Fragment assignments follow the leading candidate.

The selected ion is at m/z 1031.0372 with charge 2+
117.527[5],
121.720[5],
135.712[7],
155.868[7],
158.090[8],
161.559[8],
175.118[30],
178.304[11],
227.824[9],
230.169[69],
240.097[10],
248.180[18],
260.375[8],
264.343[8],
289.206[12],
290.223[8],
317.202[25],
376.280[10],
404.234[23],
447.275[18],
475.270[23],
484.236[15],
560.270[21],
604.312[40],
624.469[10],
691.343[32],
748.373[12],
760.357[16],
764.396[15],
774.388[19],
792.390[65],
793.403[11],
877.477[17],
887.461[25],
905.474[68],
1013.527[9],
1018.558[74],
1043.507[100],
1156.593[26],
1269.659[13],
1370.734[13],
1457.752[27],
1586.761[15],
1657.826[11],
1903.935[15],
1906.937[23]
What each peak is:
y(1) 175.12
y(6) 760.36
y(9) 1043.51
y(10) 1156.59
y(12) 1370.73
y(13) 1457.75
y(15) 1657.83
b(1) 317.20
b(2) 404.23
b(3) 475.27
b(4) 604.31
b(5) 691.34
b(6) 792.39
b(7) 905.47
b(8) 1018.56
y(1)-NH3 158.09
b(6)-H2O 774.39
b(7)-H2O 887.46
a(1) 289.21
a(3) 447.28
a(6) 764.40
a(7) 877.48
int(PSVAE) 484.24
intact tag 230.17
Leading candidate: (tmt)-SSAESTLLPSVAEQQER (firm, 99%)
Modified residues: a TMT 6/10/11-plex tag on the N-terminus; Chemical formula: C83[13C]4H146N23[15N]O33; Calculated monoisotopic mass: 2060.0589 Da; Matched intensity: 76%; Bond coverage: 10 of 16; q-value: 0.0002; Measured neutral mass: 2060.060 Da

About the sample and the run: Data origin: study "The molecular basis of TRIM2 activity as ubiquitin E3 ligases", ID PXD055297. The study covers Homo sapiens and Mus musculus. Sample conditions: method: TMT isobaric labelling, high pH reversed-phase fractionation, nanoLC-MS/MS DDA; fraction: fraction 7. Digest: trypsin. The fragments were produced by HCD.